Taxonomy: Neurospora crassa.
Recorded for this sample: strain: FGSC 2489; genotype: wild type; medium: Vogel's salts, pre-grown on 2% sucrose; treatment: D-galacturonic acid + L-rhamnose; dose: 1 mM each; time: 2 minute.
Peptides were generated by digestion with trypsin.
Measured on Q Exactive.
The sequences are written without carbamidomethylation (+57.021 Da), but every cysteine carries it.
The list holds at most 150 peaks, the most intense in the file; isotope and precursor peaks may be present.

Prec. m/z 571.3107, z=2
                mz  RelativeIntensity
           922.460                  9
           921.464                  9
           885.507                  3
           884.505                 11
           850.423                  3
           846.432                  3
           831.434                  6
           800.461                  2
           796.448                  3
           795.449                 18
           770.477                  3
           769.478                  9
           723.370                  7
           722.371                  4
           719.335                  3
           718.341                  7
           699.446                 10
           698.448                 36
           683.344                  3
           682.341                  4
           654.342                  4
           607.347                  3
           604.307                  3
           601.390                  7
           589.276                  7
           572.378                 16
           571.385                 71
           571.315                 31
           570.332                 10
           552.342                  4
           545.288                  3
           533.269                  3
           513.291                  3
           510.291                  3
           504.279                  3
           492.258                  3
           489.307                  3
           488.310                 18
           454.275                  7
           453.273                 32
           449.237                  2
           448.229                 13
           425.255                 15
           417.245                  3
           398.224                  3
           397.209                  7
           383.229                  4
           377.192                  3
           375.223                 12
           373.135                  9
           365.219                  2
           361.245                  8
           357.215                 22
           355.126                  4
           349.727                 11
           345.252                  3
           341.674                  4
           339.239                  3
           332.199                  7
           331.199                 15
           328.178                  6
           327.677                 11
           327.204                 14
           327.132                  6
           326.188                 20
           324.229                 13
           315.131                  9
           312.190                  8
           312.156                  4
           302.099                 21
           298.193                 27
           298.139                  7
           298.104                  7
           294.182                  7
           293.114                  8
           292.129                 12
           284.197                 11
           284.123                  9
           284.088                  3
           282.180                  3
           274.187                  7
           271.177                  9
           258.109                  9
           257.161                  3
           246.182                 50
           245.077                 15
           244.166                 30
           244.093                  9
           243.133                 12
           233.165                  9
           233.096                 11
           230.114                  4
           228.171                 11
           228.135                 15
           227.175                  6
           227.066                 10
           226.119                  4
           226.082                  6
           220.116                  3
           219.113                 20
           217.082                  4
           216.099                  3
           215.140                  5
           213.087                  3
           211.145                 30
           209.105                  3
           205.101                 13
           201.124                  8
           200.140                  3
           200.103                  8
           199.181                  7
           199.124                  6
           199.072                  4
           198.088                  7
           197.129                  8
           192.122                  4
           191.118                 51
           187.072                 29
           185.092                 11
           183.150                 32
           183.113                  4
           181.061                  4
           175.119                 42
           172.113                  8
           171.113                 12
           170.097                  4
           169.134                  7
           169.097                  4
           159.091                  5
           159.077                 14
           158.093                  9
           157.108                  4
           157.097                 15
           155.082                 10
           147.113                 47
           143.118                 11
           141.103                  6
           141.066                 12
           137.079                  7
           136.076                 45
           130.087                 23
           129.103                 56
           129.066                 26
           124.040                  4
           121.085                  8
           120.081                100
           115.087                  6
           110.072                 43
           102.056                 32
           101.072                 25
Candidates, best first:
1. AGEDAPIIEVK	very strong
Modifications: none; Chemical formula: C50H84N12O18; Calculated monoisotopic mass: 1140.6027 Da; Precursor mass error: +3.7 ppm; From protein: Ribosome biogenesis regulatory protein (NCU08121, Q7SD05); Residues: 145-155; Taxon: Neurospora crassa; Neutral mass: 1140.607 Da; Residues the ladder does not order: A1-G2
Identified fragments:
101.072,a2
102.056,immonium E
129.066,b2
129.103,y1-H2O
130.087,y1-NH3
147.113,y1
228.171,y2-H2O
230.114,a3
246.182,y2
258.109,b3
282.180,internal API
284.088,internal GED-H2O
284.123,internal DAP
302.099,internal GED
324.229,internal PII
349.727,y6(2+)
355.126,b4-H2O
357.215,y3-H2O
373.135,b4
375.223,y3
397.209,internal DAPI
453.273,internal PIIE
454.275,internal PIIE isotope
488.310,y4
552.342,internal PIIEV
601.390,y5
698.448,y6
699.446,y6 isotope
769.478,y7
770.477,y7 isotope
884.505,y8
885.507,y8 isotope